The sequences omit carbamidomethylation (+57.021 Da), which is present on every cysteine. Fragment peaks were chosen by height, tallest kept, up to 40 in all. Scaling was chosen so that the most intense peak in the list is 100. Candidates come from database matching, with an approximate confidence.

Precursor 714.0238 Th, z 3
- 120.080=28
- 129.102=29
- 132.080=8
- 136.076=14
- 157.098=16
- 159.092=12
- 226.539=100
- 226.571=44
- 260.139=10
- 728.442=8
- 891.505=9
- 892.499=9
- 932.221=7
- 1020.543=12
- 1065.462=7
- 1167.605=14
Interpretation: GVTWGEETLFEYLENPKK
Match probability: 90%
Modifications: none
Monoisotopic mass: 2139.0524 Da
Explained intensity: 43%
Backbone bonds with an ion: 5 of 17
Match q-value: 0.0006
From protein: Cytochrome c domain-containing protein (FOMPIDRAFT_1021297, S8EMT0)
Order not fixed by the main ion series: G1-V2, T3-L9, L13-K18
Peaks accounted for:
120.080 → imm(F)
129.102 → a2
136.076 → imm(Y)
157.098 → b2
159.092 → imm(W)
728.442 → y6
891.505 → y7
1020.543 → y8
1167.605 → y9

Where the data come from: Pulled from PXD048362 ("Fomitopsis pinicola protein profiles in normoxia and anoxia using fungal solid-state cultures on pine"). The sample was taken from Fomitopsis pinicola. Proteins run briefly into SDS-PAGE, excised as a single band, trypsin digested; peptides analysed by LC-MS/MS on an Orbitrap (Q-Exactive HF / Exploris 480). Digestion protease: trypsin. Tandem mass spectra were obtained on Orbitrap Exploris 480.